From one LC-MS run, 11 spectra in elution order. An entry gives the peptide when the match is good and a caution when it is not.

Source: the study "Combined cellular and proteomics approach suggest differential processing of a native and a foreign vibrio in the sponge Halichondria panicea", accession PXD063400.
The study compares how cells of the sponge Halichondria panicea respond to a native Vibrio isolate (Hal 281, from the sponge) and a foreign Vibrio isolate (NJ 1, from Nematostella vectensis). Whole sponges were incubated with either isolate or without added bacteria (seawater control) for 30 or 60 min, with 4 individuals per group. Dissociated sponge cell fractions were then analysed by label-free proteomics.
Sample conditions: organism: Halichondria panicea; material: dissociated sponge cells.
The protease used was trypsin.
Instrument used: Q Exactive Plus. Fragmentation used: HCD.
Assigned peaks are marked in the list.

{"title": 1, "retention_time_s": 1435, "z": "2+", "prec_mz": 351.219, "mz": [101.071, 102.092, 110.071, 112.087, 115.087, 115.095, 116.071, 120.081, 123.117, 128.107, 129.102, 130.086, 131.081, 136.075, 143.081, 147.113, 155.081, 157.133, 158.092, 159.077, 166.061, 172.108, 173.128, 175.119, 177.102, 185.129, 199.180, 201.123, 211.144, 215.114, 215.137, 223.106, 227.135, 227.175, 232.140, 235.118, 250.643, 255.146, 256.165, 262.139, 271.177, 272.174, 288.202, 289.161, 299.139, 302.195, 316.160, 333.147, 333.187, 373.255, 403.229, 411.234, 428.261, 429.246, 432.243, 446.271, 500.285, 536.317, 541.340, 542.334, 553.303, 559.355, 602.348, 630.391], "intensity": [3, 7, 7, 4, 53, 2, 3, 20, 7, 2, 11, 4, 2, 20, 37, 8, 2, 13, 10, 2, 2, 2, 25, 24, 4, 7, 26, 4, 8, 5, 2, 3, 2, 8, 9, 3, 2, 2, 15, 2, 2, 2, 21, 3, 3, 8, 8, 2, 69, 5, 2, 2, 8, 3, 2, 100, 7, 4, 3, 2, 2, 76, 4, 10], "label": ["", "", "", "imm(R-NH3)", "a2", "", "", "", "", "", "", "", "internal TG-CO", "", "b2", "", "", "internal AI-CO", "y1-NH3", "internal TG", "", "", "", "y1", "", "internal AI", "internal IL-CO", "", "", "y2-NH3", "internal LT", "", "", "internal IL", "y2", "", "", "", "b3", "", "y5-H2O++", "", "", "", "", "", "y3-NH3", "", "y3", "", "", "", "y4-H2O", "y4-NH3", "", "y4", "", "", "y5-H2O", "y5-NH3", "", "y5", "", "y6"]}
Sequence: AAILTGR
Posterior probability: 30%
Other contenders: AALLTGR, probability 30%; AAIITGR, probability 30%
These differ only by I and L, which have the same mass.

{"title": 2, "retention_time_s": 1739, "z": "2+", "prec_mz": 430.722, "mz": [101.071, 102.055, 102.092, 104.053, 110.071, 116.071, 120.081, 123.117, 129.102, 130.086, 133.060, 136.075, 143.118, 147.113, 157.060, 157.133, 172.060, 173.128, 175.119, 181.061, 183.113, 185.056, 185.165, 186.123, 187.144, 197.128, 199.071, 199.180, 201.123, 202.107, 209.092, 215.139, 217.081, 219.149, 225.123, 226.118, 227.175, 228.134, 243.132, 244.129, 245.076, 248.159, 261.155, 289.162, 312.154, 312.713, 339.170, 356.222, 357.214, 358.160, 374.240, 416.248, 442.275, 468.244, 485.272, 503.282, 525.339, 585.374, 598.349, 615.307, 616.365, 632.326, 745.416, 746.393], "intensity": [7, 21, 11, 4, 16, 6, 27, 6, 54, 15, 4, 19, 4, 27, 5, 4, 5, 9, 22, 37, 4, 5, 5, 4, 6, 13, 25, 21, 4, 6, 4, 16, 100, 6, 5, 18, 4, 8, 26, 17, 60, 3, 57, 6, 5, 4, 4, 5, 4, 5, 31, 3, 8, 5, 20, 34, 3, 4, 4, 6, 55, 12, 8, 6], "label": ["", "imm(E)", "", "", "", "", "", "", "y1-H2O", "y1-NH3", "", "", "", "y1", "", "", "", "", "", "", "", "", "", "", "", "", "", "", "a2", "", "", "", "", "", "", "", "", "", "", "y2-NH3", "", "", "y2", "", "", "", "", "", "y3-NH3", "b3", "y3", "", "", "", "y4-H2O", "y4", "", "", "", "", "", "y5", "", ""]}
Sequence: DLEELNK
Posterior probability: 90%
Modified residues: none
Elemental formula: C36H61N9O15
Share of listed intensity explained: 32%

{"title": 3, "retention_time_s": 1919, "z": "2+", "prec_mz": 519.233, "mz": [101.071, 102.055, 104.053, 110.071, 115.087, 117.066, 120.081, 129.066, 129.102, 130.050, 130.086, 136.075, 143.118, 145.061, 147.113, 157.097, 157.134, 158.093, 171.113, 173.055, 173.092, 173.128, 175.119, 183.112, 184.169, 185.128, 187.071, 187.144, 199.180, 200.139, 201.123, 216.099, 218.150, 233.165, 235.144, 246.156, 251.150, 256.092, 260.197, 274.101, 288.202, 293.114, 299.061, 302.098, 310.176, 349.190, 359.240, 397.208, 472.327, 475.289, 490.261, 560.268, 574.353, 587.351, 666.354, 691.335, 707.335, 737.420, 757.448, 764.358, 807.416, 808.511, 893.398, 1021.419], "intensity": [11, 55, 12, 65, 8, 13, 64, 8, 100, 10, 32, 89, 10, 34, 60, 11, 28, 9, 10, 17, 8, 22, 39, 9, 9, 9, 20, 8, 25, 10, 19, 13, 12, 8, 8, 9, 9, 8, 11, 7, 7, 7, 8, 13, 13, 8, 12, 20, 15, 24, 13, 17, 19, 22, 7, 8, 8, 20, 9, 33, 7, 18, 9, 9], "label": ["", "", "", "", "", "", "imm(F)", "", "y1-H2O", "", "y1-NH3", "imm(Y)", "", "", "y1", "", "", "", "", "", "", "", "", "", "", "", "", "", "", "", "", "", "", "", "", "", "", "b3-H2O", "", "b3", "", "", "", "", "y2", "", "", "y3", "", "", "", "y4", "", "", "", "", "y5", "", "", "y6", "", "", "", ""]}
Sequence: TGDGFYSYK
Posterior probability: 99%
Modified residues: none
Elemental formula: C48H64N10O16
Share of listed intensity explained: 36%

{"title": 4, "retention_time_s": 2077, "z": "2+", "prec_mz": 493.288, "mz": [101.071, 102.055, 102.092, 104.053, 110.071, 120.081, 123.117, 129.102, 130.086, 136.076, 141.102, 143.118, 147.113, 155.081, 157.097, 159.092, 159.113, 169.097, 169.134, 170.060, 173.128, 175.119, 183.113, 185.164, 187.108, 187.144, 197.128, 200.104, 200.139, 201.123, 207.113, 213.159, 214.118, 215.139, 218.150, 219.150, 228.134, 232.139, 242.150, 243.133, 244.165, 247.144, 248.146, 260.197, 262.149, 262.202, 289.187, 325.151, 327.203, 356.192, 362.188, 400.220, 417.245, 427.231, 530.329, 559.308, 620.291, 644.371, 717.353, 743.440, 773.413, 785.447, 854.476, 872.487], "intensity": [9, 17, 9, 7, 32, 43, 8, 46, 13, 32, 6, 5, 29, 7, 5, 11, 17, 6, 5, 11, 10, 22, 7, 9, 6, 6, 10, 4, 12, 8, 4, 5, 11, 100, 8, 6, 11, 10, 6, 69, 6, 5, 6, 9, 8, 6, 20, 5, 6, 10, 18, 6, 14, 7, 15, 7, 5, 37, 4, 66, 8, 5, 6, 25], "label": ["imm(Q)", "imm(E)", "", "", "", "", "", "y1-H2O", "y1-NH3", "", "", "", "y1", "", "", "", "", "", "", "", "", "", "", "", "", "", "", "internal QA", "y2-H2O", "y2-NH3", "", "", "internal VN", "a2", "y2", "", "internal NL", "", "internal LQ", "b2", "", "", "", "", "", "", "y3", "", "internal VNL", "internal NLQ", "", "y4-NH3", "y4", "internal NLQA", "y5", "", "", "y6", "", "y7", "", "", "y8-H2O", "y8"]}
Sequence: LEVNLQAAK
Posterior probability: 99%
Modified residues: none
Elemental formula: C43H76N12O14
Share of listed intensity explained: 59%

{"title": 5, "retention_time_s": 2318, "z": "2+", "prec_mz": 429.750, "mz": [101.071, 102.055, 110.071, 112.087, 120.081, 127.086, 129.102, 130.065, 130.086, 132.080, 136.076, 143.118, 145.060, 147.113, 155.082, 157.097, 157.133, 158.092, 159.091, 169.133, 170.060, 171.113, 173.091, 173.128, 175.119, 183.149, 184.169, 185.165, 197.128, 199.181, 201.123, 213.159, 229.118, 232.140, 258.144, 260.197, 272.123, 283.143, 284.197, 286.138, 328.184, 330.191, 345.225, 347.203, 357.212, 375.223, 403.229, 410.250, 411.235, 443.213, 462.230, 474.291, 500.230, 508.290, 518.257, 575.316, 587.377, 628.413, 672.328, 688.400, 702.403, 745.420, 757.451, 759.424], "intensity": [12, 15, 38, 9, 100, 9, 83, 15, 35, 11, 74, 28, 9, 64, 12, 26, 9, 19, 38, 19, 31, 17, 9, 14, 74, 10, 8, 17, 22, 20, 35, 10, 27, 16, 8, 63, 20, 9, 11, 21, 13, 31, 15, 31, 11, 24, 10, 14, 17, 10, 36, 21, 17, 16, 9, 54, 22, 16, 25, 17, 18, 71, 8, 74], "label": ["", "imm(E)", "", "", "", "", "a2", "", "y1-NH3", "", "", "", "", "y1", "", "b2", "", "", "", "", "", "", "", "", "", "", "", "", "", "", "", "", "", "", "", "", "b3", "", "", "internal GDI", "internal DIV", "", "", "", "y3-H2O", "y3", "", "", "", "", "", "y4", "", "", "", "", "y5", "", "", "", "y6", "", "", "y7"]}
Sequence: VGDIVEVK
Posterior probability: 50%
Other contenders: VGDLVEVK, probability 50%
These differ only by I and L, which have the same mass.

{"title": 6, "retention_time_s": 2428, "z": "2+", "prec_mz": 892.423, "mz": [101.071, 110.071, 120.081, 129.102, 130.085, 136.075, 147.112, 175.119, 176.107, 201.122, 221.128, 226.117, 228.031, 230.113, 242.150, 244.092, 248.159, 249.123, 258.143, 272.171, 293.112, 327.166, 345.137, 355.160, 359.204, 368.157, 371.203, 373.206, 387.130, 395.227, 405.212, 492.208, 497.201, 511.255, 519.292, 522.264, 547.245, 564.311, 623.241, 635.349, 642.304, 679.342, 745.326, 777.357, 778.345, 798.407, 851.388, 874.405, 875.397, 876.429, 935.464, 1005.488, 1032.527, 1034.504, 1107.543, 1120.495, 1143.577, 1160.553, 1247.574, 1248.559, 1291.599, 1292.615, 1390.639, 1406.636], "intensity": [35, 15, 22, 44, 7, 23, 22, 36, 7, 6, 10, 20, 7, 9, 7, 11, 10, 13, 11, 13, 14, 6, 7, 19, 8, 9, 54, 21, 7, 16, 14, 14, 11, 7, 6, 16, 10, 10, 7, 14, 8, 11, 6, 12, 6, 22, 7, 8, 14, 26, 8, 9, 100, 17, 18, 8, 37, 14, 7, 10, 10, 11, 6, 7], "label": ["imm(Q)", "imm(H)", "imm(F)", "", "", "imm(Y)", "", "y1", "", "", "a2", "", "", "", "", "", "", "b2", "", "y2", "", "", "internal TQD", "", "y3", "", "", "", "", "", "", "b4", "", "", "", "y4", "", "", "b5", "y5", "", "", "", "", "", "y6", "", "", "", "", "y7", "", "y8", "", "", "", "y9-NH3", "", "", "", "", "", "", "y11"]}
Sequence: FTQDMQPHYIYSPR via the M+1 peak
Posterior probability: 99%
Modified residues: none
Elemental formula: C81H115N21O23S
Share of listed intensity explained: 42%

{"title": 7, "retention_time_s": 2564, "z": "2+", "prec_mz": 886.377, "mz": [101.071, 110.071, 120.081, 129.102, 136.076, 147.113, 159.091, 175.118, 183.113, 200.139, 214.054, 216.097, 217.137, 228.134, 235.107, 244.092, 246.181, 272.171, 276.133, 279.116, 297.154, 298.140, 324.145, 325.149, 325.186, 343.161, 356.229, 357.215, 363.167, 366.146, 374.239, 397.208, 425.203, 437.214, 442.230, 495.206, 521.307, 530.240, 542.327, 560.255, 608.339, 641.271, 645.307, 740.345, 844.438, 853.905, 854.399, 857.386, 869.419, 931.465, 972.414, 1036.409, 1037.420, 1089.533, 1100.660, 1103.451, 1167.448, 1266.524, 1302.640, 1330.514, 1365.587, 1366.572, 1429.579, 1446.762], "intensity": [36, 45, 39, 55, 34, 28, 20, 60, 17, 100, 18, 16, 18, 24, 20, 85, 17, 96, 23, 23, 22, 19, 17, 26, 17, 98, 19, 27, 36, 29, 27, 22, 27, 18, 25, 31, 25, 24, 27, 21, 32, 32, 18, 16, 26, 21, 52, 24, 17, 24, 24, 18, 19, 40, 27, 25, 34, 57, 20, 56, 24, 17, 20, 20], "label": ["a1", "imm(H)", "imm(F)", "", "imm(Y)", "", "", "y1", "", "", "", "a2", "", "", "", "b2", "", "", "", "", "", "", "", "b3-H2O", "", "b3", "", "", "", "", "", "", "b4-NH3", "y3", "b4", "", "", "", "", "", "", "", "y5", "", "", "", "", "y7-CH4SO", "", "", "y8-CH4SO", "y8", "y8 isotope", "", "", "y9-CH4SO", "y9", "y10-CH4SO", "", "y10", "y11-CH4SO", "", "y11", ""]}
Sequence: QDVVYMDEM[+15.9949]AHFDR
Posterior probability: 95%
Modified residues: oxidation on M9
Elemental formula: C75H110N20O26S2
Share of listed intensity explained: 42%

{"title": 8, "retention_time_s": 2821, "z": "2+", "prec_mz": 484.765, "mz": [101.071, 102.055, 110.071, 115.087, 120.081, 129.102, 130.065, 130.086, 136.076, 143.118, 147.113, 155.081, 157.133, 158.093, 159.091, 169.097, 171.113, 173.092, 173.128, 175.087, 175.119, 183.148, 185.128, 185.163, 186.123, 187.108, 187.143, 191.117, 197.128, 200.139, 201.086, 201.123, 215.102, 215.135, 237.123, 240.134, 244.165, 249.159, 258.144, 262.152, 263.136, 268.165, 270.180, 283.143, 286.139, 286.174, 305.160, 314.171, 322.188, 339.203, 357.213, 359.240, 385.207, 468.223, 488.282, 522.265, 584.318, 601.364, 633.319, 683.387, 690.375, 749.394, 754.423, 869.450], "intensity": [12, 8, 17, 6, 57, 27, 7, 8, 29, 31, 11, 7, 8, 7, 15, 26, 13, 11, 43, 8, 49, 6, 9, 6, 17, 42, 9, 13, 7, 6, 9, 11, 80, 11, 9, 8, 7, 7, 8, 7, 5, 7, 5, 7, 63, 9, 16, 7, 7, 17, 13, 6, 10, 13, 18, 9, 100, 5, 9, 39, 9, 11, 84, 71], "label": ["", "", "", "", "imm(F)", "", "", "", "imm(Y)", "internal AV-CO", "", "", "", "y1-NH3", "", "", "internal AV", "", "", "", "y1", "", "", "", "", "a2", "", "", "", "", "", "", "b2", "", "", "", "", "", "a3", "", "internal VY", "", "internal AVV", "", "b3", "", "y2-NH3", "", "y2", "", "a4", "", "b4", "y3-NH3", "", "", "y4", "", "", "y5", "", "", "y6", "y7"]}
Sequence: VDAVVYFR
Posterior probability: 99%
Modified residues: none
Elemental formula: C46H69N11O12
Share of listed intensity explained: 61%

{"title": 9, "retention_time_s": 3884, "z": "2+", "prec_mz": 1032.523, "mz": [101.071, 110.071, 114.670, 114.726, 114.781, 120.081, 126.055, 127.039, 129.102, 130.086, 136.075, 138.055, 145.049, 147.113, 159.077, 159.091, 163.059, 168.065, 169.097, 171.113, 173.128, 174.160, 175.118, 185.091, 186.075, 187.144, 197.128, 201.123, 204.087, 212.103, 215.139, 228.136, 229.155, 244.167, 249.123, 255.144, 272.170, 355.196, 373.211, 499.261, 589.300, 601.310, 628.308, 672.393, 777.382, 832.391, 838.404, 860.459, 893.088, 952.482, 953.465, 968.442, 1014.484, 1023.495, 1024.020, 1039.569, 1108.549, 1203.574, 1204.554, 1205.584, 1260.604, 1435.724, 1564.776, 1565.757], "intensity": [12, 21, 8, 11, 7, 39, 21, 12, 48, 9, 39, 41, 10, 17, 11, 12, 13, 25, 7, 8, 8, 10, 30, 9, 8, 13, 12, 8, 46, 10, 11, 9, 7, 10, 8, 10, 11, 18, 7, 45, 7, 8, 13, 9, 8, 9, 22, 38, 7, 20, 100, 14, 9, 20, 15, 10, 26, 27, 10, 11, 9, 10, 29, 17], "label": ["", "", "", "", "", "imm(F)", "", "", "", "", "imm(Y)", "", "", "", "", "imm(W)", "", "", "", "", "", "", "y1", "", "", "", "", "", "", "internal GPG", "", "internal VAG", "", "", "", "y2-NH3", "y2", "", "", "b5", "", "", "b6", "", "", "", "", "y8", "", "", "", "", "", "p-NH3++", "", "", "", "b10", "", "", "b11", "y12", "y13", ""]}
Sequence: RVAGDEWLFEGPGTYIPR via the M+1 peak
Posterior probability: 85%
Modified residues: none
Elemental formula: C95H139N25O27
Share of listed intensity explained: 32%

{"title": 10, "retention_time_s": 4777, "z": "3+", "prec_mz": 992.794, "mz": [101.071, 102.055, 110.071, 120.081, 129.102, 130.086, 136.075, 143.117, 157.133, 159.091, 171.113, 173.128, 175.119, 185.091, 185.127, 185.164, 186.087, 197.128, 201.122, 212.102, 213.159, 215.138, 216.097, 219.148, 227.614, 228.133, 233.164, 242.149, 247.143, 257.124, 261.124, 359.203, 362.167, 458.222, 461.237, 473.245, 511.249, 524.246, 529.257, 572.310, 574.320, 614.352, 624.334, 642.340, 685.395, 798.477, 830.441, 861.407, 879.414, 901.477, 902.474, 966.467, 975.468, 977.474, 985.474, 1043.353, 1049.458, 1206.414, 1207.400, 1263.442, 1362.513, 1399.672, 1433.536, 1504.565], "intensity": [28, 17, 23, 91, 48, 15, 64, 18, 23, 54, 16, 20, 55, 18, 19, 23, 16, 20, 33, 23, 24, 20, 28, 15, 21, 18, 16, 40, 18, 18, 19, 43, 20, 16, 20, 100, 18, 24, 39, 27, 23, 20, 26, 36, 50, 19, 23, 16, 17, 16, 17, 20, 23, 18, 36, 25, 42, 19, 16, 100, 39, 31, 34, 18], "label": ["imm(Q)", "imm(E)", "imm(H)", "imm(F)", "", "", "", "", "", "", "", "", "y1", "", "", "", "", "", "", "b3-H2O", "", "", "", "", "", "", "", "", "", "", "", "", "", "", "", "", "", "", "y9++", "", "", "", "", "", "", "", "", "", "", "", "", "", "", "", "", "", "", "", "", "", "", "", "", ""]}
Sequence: TGAGGPENFQVGTMPQAQM[+15.9949]QITSGQMHR via the M+1 peak
Posterior probability: 25%
Other contenders: TGAGGPENFQVGTM[+15.9949]PQAQMQITSGQMHR via the M+1 peak, probability 10%; TGAGGPENFQVGTMPQAQMQITSGQM[+15.9949]HR via the M+1 peak, probability 5%
Too few site-determining ions to place the modification firmly.

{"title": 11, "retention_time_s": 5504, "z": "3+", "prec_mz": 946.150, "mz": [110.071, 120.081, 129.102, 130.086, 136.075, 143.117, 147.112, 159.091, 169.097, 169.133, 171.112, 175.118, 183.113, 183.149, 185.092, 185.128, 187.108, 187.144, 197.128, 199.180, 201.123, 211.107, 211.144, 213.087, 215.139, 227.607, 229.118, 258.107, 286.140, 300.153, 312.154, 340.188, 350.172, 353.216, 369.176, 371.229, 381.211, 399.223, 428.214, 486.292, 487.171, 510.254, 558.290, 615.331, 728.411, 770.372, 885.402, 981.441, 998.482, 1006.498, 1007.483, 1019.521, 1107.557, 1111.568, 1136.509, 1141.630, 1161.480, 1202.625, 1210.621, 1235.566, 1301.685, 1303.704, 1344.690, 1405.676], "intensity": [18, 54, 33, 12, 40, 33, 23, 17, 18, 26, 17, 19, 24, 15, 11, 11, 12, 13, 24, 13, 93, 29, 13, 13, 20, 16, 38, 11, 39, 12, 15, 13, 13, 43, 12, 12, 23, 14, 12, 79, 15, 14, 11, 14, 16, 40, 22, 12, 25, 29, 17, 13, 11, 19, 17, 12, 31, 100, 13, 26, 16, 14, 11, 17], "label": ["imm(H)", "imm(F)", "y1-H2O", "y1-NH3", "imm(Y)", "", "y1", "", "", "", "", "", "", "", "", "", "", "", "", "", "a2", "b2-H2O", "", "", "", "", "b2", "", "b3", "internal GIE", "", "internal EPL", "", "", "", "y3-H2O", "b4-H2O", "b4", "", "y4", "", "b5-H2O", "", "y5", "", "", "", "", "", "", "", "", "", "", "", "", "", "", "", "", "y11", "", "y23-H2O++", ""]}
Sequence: EVGIEFMDLYSHLIPVYDVEPLEK via the M+1 peak
Posterior probability: 90%
Modified residues: none
Elemental formula: C132H199N27O40S
Share of listed intensity explained: 40%